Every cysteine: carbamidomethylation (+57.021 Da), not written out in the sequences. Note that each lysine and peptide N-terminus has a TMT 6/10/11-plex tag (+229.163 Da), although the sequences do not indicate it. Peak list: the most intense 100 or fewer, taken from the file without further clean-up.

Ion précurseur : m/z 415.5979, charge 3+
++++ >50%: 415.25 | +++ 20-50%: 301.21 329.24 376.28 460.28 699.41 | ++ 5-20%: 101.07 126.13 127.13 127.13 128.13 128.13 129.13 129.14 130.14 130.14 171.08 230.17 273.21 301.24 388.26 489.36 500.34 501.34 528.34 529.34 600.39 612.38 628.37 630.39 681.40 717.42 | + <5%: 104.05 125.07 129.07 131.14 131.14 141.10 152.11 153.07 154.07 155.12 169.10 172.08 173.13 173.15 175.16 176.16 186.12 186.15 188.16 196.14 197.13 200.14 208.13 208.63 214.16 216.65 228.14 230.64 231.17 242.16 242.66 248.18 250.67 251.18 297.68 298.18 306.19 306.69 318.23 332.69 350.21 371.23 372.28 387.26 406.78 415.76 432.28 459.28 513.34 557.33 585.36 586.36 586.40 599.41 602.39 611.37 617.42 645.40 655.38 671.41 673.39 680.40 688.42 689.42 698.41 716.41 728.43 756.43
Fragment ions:
376.28  y1+
489.36  y2+
617.42  y3+
306.19  y6+++
329.24  b1+
460.28  b2+
557.33  b3+
628.37  b4+
756.43  b5+
599.41  y3-H2O+
600.39  y3-NH3+
301.24  a1+
432.28  a2+
529.34  a3+
728.43  a5+
141.10  internal PA-CO
169.10  internal PA
101.07  imm(Q)
104.05  imm(M)
230.17  whole tag
126.13  reporter
127.13  reporter
127.13  reporter
128.13  reporter
128.13  reporter
129.13  reporter
129.14  reporter
130.14  reporter
130.14  reporter
131.14  reporter
131.14  reporter
231.17  whole tag isotope
Top candidate: VMPAQLK, probability 0.99
Modifications: only the fixed ones
Calculated mass: 1243.7728 Da
Precursor error: -0.8 ppm
Share of listed intensity explained: 46%
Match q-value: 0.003
Protein: 26S proteasome non-ATPase regulatory subunit 1 (PSMD1, Q99460)
Location: 884-890
Protein's organism: Homo sapiens

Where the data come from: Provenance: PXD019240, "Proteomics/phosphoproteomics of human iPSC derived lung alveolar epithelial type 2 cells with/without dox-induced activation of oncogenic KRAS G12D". Derived from Homo sapiens. Proteins were subjected to digestion with trypsin. Data were collected on Q Exactive HF-X. The software merged each recognised isotope cluster into one peak at charge 1.